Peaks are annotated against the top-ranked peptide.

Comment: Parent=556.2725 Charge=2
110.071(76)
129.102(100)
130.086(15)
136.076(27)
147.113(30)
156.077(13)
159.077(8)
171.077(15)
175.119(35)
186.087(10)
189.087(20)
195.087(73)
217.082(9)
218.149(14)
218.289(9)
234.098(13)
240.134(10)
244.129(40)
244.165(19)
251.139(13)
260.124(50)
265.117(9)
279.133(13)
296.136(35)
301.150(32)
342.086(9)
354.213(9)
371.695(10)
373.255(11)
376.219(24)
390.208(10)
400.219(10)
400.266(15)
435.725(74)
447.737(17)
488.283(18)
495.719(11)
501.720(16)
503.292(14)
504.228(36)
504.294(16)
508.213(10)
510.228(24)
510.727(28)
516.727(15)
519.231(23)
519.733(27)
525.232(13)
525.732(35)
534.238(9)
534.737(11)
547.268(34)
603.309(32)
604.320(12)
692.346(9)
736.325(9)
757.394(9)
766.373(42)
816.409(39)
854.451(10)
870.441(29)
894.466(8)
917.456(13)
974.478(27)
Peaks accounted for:
- 147.113: y1+ +K
- 218.149: y2+ +A
- 376.219: y4+ +SA
- 816.409: y8+
- 917.456: y9+ +T
- 974.478: y10+ +G
- 195.087: b2+ +HG
- 296.136: b3+ +T
- 508.213: b5+ +PD
- 736.325: b7+ +LD
- 129.102: y1-H2O+
- 130.086: y1-NH3+
- 547.268: parent-H2O++
- 110.071: immonium H
Assignment: HGTPDLDSAAK
Confidence: firm
Formula: C46H74N14O18
Precursor error: -0.1 ppm
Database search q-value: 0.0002
From protein: GTPase (A0A0F7SUR3)
Species: Phaffia rhodozyma
Order not fixed by the main ion series: P4-D5, L6-D7, S8-A9

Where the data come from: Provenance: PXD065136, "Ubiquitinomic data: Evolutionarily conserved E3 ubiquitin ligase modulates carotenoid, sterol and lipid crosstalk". This one is from Phaffia rhodozyma. Experimental condition: strain: CBS 6938; material: cells; time: 12 h culture; extract: K-ε-GG ubiquitin remnant peptide enrichment. The proteins had been digested by trypsin. Precursors were fragmented using HCD; instrument: Q Exactive HF-X.